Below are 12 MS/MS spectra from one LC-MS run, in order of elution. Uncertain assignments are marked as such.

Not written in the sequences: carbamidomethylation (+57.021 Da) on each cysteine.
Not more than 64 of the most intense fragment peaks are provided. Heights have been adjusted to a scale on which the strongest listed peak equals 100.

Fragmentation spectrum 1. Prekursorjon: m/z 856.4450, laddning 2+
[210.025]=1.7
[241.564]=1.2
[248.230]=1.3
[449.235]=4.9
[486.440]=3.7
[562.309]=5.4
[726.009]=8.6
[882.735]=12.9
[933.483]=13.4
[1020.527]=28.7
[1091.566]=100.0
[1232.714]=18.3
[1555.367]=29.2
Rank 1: VYSGTIASGSQVINSTK [90%]
Chemical formula: C73H122N20O27
Fragment matches: 449.235: y4, 562.309: y5, 933.483: y9, 1020.527: y10, 1091.566: y11

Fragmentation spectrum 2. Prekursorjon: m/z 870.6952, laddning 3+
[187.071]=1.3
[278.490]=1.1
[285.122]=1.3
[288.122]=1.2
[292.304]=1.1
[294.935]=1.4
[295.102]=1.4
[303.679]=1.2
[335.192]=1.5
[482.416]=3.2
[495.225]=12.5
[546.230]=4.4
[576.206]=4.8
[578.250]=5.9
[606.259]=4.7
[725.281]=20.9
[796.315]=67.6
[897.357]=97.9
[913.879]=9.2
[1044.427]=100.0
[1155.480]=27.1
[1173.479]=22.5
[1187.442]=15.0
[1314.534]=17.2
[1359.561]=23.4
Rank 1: GDGTQFTGVCQTGEQFTADDCSTK [90%]
Chemical formula: C105H160N30O44S2
Fragment matches: 335.192: y3, 495.225: y4, 725.281: y6, 796.315: y7, 897.357: y8, 1044.427: y9, 606.259: b6, 1155.480: y10-NH3, 187.071: int. GE, 288.122: int. TGE

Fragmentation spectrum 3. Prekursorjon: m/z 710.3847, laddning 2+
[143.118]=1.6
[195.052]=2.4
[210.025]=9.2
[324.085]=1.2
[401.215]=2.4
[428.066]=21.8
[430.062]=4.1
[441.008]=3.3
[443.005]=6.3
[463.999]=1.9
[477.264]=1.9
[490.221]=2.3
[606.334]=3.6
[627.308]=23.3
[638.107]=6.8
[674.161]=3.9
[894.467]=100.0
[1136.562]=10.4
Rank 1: GILGANPGLPEPER [90%]
Chemical formula: C62H102N18O20
Fragment matches: 401.215: y3, 627.308: y5, 894.467: y8, 1136.562: y11, 606.334: b7-NH3, 143.118: a2

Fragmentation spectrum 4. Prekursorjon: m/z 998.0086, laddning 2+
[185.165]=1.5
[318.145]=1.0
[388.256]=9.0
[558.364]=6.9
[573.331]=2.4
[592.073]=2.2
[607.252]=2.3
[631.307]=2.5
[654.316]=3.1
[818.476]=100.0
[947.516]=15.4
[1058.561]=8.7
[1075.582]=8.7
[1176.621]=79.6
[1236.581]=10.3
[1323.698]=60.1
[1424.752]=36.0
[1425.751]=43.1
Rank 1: LVGDGETFTQEPYGIGIAK [90%]
Chemical formula: C90H139N21O30
Fragment matches: 388.256: y4, 558.364: y6, 818.476: y8, 947.516: y9, 1075.582: y10, 1176.621: y11, 1323.698: y12, 1424.752: y13, 1058.561: y10-NH3, 654.316: b7-H2O, 185.165: a2, 318.145: int. PYG, 1425.751: y13+i

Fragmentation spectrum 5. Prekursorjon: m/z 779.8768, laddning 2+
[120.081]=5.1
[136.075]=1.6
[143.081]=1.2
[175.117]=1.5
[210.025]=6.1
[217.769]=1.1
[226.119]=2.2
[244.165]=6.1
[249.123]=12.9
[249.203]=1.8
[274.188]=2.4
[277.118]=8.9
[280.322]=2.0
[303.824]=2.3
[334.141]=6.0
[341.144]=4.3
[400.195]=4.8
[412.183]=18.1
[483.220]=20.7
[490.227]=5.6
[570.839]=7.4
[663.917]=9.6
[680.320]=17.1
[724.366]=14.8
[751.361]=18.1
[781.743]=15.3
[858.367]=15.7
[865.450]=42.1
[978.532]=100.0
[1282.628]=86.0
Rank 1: FEGEGTLTMTFTPK [90%]
Chemical formula: C70H107N15O23S
Fragment matches: 244.165: y2, 724.366: y6, 1282.628: y12, 277.118: b2, 334.141: b3, 249.123: a2, 120.081: F immonium

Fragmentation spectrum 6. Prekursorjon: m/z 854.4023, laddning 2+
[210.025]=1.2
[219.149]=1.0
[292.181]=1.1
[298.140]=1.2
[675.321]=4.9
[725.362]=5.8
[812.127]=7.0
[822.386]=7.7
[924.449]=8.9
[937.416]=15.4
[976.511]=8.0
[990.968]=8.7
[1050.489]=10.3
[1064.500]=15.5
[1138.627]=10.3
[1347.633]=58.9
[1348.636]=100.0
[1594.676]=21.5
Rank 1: SATTPAEIDNAEWFR [90%]
Chemical formula: C75H110N20O26
Fragment matches: 822.386: y6, 937.416: y7, 1050.489: y8, 1347.633: y11, 298.140: int. PAE

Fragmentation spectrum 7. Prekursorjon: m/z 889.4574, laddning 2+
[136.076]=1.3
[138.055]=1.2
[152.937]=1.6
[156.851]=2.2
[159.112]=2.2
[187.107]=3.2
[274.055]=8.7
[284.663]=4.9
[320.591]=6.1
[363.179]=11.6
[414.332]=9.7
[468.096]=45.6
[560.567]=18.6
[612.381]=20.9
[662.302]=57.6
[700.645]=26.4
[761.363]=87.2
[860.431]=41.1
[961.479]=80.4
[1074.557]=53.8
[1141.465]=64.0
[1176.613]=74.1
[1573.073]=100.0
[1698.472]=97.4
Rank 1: SVLDSTTLTVVSPDMGR [90%]
Chemical formula: C74H128N20O28S
Fragment matches: 363.179: y3, 662.302: y6, 761.363: y7, 860.431: y8, 961.479: y9, 1074.557: y10, 187.107: b2, 159.112: a2

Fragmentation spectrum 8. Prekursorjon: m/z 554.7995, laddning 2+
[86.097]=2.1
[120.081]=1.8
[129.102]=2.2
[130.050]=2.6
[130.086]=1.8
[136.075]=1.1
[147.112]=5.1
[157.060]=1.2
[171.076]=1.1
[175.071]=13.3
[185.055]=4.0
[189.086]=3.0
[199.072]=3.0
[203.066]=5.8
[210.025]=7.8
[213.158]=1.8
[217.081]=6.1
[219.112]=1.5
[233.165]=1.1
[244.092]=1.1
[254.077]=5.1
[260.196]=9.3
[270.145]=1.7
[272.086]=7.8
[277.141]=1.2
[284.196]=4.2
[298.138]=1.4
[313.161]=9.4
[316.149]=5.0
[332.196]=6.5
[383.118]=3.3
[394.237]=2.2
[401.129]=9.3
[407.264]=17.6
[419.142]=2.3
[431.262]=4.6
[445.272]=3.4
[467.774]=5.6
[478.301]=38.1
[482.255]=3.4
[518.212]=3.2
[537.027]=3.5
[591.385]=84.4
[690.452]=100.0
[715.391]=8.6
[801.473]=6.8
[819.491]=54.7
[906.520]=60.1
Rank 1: DSSEVLAFIK [99%]
Chemical formula: C50H81N11O17
Fragment matches: 147.112: y1, 260.196: y2, 407.264: y3, 478.301: y4, 591.385: y5, 690.452: y6, 819.491: y7, 906.520: y8, 203.066: b2, 419.142: b4, 518.212: b5, 129.102: y1-H2O, 130.086: y1-NH3, 185.055: b2-H2O, 272.086: b3-H2O, 401.129: b4-H2O, 175.071: a2, 189.086: int. SE-CO, 199.072: int. SE-H2O, 213.158: int. VL, 217.081: int. SE, 219.112: int. AF, 284.196: int. VLA, 298.138: int. SEV-H2O, 316.149: int. SEV, 332.196: int. LAF, 431.262: int. VLAF, 86.097: L/I immonium, 120.081: F immonium

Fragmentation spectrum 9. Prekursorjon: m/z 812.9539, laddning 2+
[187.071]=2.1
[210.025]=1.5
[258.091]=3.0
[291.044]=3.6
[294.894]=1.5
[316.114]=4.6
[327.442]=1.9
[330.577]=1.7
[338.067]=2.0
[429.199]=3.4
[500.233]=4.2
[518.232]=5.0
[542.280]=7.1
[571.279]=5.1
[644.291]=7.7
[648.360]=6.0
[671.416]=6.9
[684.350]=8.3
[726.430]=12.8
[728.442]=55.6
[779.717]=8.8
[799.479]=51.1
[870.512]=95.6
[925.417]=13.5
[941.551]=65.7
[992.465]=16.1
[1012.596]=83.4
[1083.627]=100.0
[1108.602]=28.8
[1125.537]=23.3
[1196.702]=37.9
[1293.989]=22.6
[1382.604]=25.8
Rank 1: ADEILAAAAAGGVNLLR [99%]
Chemical formula: C70H121N21O23
Fragment matches: 671.416: y6, 728.442: y7, 799.479: y8, 870.512: y9, 941.551: y10, 1012.596: y11, 1083.627: y12, 1196.702: y13, 187.071: b2, 316.114: b3, 429.199: b4, 542.280: b5, 684.350: b7

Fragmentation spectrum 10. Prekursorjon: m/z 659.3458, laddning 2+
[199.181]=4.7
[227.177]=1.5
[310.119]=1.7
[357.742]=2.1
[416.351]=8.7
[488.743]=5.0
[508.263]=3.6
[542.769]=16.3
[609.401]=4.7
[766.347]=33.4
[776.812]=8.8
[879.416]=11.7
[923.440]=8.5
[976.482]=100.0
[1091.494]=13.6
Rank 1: ILDPIEEFWR [90%]
Chemical formula: C63H92N14O17
Fragment matches: 508.263: y3, 766.347: y5, 976.482: y7, 488.743: y7^2, 1091.494: y8, 227.177: b2, 199.181: a2

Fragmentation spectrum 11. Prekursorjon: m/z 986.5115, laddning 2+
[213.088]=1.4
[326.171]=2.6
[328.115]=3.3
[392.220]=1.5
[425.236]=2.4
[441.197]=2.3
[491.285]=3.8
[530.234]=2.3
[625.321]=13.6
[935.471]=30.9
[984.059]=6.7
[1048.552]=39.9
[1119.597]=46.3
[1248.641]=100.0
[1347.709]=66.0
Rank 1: ALDPDLVEAISELDVSASK [90%]
Chemical formula: C85H142N20O33
Fragment matches: 392.220: y4, 491.285: y5, 935.471: y9, 1048.552: y10, 1119.597: y11, 1248.641: y12, 1347.709: y13, 625.321: b6, 213.088: int. DP, 326.171: int. LDP, 328.115: int. DPD, 441.197: int. LDPD

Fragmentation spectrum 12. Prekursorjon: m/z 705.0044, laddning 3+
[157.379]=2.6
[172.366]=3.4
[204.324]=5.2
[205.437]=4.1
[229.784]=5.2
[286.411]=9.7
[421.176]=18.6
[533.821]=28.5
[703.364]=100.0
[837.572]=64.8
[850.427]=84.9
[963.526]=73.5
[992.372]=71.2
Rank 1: TGEYVEDVQELFDAVEAAK [60%]
Fragment matches: 703.364: y7, 850.427: y8, 963.526: y9

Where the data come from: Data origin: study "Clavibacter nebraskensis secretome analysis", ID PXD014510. The sample material stems from Clavibacter nebraskensis NCPPB 2581. Secretomes of a highly aggressive and a weakly aggressive Clavibacter nebraskensis strain were compared after growth in host (corn) and non-host (tomato) xylem sap. The design crosses two strains with two xylem sap media, with biological replicates, analysed by bottom-up proteomics. The sample was digested using trypsin. The spectra were recorded on Q Exactive.